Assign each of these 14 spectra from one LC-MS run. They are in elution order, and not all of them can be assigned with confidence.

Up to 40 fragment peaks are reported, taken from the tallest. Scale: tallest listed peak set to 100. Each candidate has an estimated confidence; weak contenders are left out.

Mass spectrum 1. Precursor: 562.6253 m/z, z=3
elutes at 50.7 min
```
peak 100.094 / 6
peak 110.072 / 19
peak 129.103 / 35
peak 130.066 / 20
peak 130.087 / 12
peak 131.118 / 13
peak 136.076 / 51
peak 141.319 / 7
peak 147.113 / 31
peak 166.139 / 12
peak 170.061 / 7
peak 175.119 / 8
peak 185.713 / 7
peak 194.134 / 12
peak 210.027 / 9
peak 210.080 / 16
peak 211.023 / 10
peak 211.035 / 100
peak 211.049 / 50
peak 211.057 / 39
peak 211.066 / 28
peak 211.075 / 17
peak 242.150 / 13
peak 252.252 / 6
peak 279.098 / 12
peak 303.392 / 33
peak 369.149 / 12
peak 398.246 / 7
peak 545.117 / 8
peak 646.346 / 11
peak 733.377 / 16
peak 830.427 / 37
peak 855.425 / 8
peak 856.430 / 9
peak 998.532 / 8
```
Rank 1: LQKEAGNNPSEEQLK isolated at M+1 [fairly confident, 90%]
Peaks accounted for: 147.113: y1 +K, 646.346: y5, 733.377: y6 +S, 830.427: y7 +P, 242.150: b2 +LQ, 855.425: b8, 129.103: y1-18, 130.087: y1-17, 856.430: b8 13C

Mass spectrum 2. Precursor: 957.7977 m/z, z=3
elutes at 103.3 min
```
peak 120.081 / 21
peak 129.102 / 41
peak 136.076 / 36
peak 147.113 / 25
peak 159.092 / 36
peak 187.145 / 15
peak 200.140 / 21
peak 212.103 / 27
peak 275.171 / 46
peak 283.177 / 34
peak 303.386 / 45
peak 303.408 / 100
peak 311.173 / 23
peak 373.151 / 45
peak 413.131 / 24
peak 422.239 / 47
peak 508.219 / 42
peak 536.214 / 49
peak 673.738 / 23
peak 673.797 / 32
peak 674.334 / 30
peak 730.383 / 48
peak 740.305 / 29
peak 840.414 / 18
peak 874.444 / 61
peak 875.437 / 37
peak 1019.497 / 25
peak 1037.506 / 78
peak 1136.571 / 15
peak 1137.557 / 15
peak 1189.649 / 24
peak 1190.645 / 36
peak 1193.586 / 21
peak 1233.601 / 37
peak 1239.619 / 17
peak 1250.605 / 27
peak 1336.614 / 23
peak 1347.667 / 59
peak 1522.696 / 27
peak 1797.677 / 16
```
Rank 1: YKDHQFTVTTDWPGGVYGSPTVNGSR isolated at M+2 [fairly confident, 90%]
Peaks accounted for: 730.383: y7, 874.444: y9 +GS, 1037.506: y10 +Y, 1136.571: y11 +V, 1193.586: y12 +G, 1250.605: y13 +G, 1347.667: y14 +P, 674.334: y14^2+, 1019.497: b8, 1336.614: b11 +TTD, 1522.696: b12 +W, 1233.601: y13-17, 212.103: PGG internal, 311.173: PGGV internal, 120.081: F immonium, 136.076: Y immonium, 159.092: W immonium

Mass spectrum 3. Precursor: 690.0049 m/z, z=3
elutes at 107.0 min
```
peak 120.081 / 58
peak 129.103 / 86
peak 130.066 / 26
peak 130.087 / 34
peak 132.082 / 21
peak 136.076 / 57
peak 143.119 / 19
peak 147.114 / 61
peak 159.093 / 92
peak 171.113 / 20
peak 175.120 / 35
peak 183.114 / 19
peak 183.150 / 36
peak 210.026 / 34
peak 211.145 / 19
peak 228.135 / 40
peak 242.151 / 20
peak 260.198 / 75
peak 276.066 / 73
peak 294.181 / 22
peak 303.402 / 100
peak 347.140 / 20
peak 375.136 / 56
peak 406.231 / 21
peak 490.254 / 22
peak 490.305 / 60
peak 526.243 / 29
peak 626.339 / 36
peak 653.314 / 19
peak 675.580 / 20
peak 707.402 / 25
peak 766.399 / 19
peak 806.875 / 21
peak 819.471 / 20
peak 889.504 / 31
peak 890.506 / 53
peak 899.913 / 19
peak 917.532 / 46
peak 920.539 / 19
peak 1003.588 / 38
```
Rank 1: VGIWGDSDQTDKLYN[+0.9840]DIK [fairly confident, 85%]
Peaks accounted for: 147.114: y1 +K, 260.198: y2 +I, 490.254: y4 +N[+0.9840]D, 653.314: y5 +Y, 766.399: y6 +L, 806.875: y14^2+, 899.913: y15^2+ +W, 130.087: y1-17, 129.103: a2, 136.076: Y immonium, 159.093: W immonium

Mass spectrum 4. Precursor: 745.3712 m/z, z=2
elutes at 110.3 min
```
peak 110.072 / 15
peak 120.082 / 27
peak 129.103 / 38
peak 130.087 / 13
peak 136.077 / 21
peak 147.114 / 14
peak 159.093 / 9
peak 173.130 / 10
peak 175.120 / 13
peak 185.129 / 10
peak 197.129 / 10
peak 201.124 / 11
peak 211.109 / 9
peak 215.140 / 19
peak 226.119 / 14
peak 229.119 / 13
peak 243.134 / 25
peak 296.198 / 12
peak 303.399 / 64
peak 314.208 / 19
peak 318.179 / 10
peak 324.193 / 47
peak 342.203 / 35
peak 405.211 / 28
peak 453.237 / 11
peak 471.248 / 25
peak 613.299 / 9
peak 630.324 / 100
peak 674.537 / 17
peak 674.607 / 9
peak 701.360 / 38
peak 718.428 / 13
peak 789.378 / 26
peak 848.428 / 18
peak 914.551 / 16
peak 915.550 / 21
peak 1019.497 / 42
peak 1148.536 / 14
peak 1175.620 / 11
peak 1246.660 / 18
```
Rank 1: [+27.9949]-LSLEGNFAPQSGNK [fairly confident, 85%]
Peaks accounted for: 147.114: y1 +K, 318.179: y3 +GN, 405.211: y4 +S, 630.324: y6 +PQ, 701.360: y7 +A, 848.428: y8 +F, 1019.497: y10 +GN, 1148.536: y11 +E, 229.119: b2 +[+27.9949]-LS, 342.203: b3 +L, 471.248: b4 +E, 789.378: b7 +GNF, 129.103: y1-18, 130.087: y1-17, 613.299: y6-17, 211.109: b2-18, 324.193: b3-18, 453.237: b4-18, 201.124: a2, 314.208: a3, 215.140: LE-28 internal, 226.119: PQ internal, 243.134: LE internal, 120.082: F immonium

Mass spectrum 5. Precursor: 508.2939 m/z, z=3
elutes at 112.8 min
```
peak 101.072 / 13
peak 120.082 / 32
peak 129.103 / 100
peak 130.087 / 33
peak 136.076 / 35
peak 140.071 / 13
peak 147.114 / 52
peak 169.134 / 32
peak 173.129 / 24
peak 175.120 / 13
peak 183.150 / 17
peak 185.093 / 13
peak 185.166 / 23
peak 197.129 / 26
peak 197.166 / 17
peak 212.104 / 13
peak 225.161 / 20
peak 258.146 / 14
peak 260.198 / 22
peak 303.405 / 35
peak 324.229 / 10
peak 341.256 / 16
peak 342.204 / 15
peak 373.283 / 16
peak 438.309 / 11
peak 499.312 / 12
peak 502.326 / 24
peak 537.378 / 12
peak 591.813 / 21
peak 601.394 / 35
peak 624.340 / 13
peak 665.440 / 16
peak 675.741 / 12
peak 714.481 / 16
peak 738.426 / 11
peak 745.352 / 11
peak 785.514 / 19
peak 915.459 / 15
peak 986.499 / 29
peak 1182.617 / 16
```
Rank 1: KLVPVAGLVDSFQK + a sodium ion in place of a proton (+21.982 Da) (site open) [fairly confident, 90%]
Peaks accounted for: 147.114: y1 +K, 745.352: y6, 915.459: y8 +GL, 986.499: y9 +A, 1182.617: y11 +PV, 591.813: y11^2+, 341.256: b3 +KLV, 438.309: b4 +P, 537.378: b5 +V, 665.440: b7 +AG, 129.103: y1-18, 130.087: y1-17, 258.146: y2-17, 225.161: b2-17, 324.229: b3-17, 101.072: Q immonium, 120.082: F immonium

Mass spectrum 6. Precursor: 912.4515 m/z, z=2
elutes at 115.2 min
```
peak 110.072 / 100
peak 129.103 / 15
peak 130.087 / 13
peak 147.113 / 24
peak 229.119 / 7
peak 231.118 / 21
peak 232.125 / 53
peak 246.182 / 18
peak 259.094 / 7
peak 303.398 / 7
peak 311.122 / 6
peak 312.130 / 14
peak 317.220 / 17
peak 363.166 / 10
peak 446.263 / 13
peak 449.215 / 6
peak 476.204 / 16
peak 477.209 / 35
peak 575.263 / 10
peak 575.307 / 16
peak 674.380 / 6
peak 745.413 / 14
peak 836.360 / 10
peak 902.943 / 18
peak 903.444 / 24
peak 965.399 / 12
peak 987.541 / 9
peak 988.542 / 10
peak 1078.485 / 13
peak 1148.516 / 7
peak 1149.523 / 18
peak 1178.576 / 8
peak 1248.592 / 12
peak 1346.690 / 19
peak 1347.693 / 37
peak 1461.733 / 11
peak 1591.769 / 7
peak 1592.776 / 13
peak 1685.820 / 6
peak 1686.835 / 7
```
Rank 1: no reliable match

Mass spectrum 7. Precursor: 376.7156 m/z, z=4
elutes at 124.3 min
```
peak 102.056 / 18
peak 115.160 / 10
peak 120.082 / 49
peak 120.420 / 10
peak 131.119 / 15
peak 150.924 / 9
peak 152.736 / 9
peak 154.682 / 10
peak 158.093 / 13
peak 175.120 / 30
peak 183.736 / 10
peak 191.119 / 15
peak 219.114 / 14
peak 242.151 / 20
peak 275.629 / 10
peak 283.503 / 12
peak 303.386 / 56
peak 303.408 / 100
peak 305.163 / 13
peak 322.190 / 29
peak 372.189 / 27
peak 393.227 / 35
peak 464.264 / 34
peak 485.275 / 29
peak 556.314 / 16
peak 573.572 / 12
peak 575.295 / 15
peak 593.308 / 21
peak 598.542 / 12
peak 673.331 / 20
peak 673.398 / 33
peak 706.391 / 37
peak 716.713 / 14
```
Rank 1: KENIALQLEAAFR isolated at M+1 [confident, 99%]
Peaks accounted for: 175.120: y1 +R, 322.190: y2 +F, 393.227: y3 +A, 464.264: y4 +A, 593.308: y5 +E, 706.391: y6 +L, 372.189: b3 +KEN, 485.275: b4 +I, 556.314: b5 +A, 158.093: y1-17, 305.163: y2-17, 575.295: y5-18, 191.119: AF-28 internal, 219.114: AF internal, 242.151: LQ internal, 102.056: E immonium, 120.082: F immonium

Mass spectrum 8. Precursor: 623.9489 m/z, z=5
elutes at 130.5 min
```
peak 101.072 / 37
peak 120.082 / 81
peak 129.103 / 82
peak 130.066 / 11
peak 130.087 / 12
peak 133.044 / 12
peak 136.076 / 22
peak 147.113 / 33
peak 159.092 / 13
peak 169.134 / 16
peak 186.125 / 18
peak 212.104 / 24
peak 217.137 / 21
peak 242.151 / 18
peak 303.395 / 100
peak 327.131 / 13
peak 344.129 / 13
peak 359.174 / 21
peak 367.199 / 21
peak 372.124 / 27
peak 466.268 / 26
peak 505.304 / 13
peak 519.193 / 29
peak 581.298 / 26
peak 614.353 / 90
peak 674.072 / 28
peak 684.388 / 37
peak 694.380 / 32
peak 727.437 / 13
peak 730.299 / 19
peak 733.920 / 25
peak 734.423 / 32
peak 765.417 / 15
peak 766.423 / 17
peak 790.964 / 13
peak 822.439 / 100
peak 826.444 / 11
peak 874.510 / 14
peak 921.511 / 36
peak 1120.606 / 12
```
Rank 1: KLKKPNWNPFNVLQTNAAQVGALDVGYK isolated at M+2 [fairly confident, 85%]
Peaks accounted for: 147.113: y1 +K, 367.199: y3 +GY, 466.268: y4 +V, 581.298: y5 +D, 694.380: y6 +L, 765.417: y7 +A, 822.439: y8 +G, 921.511: y9 +V, 1120.606: y11 +AQ, 505.304: b8^2+, 684.388: b11^2+ +PFN, 733.920: b12^2+ +V, 129.103: y1-18, 130.087: y1-17, 212.104: PN internal, 242.151: LQ internal, 359.174: NPF internal, 101.072: Q immonium, 120.082: F immonium, 136.076: Y immonium, 159.092: W immonium, 734.423: b12^2+ 13C, 766.423: y7 13C

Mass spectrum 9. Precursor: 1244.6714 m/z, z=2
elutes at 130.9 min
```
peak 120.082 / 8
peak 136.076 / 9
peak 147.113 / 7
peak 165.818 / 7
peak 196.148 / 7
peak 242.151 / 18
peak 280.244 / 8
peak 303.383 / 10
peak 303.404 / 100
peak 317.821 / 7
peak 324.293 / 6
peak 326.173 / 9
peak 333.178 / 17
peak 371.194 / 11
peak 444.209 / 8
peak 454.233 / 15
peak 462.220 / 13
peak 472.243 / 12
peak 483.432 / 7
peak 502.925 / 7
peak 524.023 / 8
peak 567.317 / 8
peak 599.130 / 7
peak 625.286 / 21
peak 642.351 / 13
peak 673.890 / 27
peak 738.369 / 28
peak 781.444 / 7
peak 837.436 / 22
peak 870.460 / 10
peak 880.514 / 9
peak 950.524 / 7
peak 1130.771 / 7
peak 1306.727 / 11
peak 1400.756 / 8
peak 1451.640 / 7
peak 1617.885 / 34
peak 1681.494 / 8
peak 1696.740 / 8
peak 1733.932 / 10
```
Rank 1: IQETLGLDPVDKEVIVLYEGEK isolated at M+1 [confident, 99%]
Peaks accounted for: 147.113: y1 +K, 333.178: y3 +GE, 462.220: y4 +E, 625.286: y5 +Y, 738.369: y6 +L, 837.436: y7 +V, 950.524: y8 +I, 1306.727: y11 +KEV, 1617.885: y14 +PVD, 242.151: b2 +IQ, 371.194: b3 +E, 472.243: b4 +T, 642.351: b6 +LG, 870.460: b8 +LD, 444.209: y4-18, 454.233: b4-18, 567.317: b5-18, 326.173: LDP internal, 136.076: Y immonium

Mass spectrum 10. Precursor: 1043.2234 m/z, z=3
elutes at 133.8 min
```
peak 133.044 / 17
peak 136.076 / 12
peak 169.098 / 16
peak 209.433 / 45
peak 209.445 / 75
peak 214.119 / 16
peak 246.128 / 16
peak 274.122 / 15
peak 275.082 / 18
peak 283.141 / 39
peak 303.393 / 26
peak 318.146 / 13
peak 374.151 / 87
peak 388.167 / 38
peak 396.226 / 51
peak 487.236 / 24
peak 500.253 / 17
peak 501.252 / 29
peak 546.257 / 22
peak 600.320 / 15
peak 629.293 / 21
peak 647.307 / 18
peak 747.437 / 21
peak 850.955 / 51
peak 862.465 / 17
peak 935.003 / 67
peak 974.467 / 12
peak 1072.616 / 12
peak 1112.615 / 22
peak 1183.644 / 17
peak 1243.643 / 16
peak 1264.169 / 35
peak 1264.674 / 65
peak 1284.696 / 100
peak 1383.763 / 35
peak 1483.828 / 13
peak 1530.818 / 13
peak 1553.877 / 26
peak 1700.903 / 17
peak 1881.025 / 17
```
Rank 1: VNC[+57.0215]ILPGYIDTPMVAVVPDSVKQEVVQR isolated at M+1 [fairly confident, 90%]
Peaks accounted for: 1072.616: y9, 1284.696: y11 +PD, 1383.763: y12 +V, 1553.877: y14 +AV, 1881.025: y17 +PMV, 1264.169: y23^2+, 214.119: b2 +VN, 374.151: b3 +C[+57.0215], 487.236: b4 +I, 600.320: b5 +L, 318.146: PGY internal, 388.167: NC[+57.0215]I internal, 501.252: NC[+57.0215]IL internal, 546.257: PGYID internal, 647.307: PGYIDT internal, 133.044: C(cam) immonium, 136.076: Y immonium, 1264.674: y23^2+ 13C

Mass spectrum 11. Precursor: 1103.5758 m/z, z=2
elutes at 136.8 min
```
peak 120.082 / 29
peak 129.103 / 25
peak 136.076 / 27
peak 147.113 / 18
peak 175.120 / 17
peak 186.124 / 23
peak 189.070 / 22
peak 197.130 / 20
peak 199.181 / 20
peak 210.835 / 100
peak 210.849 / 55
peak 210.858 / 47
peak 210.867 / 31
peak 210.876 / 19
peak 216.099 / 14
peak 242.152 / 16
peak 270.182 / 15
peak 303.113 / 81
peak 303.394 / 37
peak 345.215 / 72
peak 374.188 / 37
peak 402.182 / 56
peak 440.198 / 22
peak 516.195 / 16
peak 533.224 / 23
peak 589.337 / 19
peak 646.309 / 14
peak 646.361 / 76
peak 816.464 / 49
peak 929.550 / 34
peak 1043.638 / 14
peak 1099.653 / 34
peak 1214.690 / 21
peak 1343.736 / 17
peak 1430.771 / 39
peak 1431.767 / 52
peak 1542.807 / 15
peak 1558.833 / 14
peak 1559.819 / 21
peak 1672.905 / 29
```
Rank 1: GMNVMLQSEN[+0.9840]GILGLGPFPTK isolated at M+2 [fairly confident, 90%]
Peaks accounted for: 147.113: y1 +K, 345.215: y3 +PT, 589.337: y5 +PF, 646.361: y6 +G, 816.464: y8 +GL, 929.550: y9 +L, 1099.653: y11 +GI, 1214.690: y12 +N[+0.9840], 1343.736: y13 +E, 1430.771: y14 +S, 189.070: b2 +GM, 303.113: b3 +N, 402.182: b4 +V, 533.224: b5 +M, 646.309: b6 +L, 129.103: y1-18, 516.195: b5-17, 374.188: a4, 216.099: QS internal, 242.152: LQ internal, 120.082: F immonium, 1431.767: y14 13C

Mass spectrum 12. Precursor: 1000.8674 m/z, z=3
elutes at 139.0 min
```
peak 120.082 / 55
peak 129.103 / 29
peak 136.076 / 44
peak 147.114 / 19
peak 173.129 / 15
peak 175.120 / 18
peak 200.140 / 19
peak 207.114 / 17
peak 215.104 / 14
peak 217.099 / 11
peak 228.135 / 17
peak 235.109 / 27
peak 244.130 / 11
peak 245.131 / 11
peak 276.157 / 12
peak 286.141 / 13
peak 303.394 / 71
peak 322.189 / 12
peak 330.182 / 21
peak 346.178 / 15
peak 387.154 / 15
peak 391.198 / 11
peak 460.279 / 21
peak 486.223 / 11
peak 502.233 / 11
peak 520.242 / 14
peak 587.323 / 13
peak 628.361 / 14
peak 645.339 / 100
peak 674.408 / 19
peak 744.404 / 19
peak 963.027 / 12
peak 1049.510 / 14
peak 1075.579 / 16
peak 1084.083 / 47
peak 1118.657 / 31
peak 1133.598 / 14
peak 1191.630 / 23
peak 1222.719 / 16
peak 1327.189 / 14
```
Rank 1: FSIGDVDVPFTLQSC[+57.0215]SKPLTYAIALEK isolated at M+1 [fairly confident, 90%]
Peaks accounted for: 147.114: y1 +K, 276.157: y2 +E, 460.279: y4 +AL, 1118.657: y10, 1084.083: y19^2+, 235.109: b2 +FS, 520.242: b5 +IGD, 129.103: y1-18, 1075.579: y19-17^2+, 217.099: b2-18, 330.182: b3-18, 502.233: b5-18, 207.114: a2, 215.104: DV internal, 245.131: PF internal, 286.141: IGD internal, 346.178: PFT internal, 387.154: GDVD internal, 587.323: PFTLQ internal, 120.082: F immonium, 136.076: Y immonium

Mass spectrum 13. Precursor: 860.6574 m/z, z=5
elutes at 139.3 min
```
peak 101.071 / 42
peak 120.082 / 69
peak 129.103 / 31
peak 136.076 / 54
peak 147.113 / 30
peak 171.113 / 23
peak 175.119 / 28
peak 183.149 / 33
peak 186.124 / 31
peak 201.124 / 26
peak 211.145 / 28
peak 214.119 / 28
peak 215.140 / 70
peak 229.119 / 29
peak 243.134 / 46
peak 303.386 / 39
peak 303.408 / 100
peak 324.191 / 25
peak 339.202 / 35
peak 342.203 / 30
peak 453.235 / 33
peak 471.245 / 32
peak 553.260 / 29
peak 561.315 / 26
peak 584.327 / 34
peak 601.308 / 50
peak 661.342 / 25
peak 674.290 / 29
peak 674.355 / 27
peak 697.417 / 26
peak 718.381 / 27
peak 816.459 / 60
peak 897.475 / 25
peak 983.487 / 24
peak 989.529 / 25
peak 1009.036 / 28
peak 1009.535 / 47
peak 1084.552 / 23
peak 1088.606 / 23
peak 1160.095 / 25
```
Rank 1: EIVELIC[+57.0215]SGIQPLQNVSVLDHIGKDQSLQWAQHWISR isolated at M+2 [tentative, 50%]
Peaks accounted for: 175.119: y1 +R, 561.315: y4 +WIS, 897.475: y7 +AQH, 243.134: b2 +EI, 342.203: b3 +V, 471.245: b4 +E, 584.327: b5 +L, 697.417: b6 +I, 324.191: b3-18, 453.235: b4-18, 983.487: b9-18, 215.140: a2, 339.202: IQP internal, 101.071: Q immonium

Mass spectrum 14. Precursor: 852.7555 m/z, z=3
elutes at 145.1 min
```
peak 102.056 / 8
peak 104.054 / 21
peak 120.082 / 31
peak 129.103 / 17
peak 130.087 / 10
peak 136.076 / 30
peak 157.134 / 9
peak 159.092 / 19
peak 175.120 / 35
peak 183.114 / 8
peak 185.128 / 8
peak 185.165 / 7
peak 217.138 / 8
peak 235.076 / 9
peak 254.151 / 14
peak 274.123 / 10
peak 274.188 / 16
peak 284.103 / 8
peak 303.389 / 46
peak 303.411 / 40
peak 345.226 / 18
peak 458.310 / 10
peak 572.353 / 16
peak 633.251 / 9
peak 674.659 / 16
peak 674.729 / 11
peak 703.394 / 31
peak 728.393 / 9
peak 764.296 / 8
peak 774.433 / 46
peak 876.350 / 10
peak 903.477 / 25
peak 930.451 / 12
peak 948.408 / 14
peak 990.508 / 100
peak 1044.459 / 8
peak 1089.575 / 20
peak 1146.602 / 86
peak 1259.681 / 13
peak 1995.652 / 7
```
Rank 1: LC[+57.0215]NNMMLAISM[+15.9949]IGVSEAMNLAVR isolated at M+2 [confident, 98%]
Peaks accounted for: 175.120: y1 +R, 274.188: y2 +V, 345.226: y3 +A, 458.310: y4 +L, 572.353: y5 +N, 703.394: y6 +M, 774.433: y7 +A, 903.477: y8 +E, 990.508: y9 +S, 1089.575: y10 +V, 1146.602: y11 +G, 1259.681: y12 +I, 274.123: b2 +LC[+57.0215], 633.251: b5 +NNM, 764.296: b6 +M, 948.408: b8 +LA, 157.134: LA-28 internal, 185.128: LA internal, 235.076: SM[+15.9949] internal, 102.056: E immonium, 104.054: M immonium

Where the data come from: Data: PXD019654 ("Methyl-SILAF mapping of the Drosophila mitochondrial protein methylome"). Sample source (organism): Drosophila melanogaster. The study maps mitochondrial protein methylation in Drosophila larvae using stable isotope labelling of amino acids in flies (methyl-SILAF) on holidic food. These runs appear to test whether folate species contribute methyl groups to proteins: larvae were fed heavy-labelled serine and total lysates were compared with a background run. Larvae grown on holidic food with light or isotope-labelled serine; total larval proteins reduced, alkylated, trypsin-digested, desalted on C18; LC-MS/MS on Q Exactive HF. Proteins were cut into peptides with trypsin. Precursor fragmentation: HCD.